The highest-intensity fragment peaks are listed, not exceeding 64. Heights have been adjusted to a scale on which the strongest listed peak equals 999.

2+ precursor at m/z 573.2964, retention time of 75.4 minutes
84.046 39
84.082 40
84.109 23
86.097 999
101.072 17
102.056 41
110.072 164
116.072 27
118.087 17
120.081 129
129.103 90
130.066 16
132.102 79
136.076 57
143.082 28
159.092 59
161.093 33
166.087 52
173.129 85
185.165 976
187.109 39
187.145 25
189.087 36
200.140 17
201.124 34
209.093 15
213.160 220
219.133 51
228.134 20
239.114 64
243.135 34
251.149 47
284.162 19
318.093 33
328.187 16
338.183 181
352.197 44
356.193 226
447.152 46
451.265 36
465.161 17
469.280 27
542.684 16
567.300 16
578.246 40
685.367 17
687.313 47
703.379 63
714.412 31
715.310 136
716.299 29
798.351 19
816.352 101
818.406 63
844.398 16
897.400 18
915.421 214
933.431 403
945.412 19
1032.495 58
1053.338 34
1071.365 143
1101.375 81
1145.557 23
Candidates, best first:
* LVDDSFLHTV (99%)
Molecular formula: C52H80N12O17
Monoisotopic mass: 1144.5764 Da
Mass error: +1.6 ppm
Protein: Aspartate beta-hydroxylase domain-containing protein 1 (ASPHD1, Q5U4P2)
Protein positions: 342-351
Organism: Homo sapiens
Precursor neutral mass: 1144.578 Da
Order taken from the database: S5-F6
Marked peaks: 118.087 [y1]; 219.133 [y2]; 356.193 [y3]; 469.280 [y4]; 703.379 [y6]; 352.197 [y6^2]; 818.406 [y7]; 933.431 [y8]; 1032.495 [y9]; 213.160 [b2]; 328.187 [b3]; 201.124 [y2-H2O]; 338.183 [y3-H2O]; 451.265 [y4-H2O]; 685.367 [y6-H2O]; 915.421 [y8-H2O]; 185.165 [a2]; 239.114 [internal HT]; 251.149 [internal LH]; 318.093 [internal DDS]; 465.161 [internal DDSF]; 86.097 [imm L/I]; 110.072 [imm H]; 120.081 [imm F]

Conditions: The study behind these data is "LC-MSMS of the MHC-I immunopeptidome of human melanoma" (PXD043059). Species of origin: Homo sapiens. Experimental condition: extract: MHC class I immunoprecipitated peptides. No protease step here; the peptides were measured undigested. Instrument | orbitrap.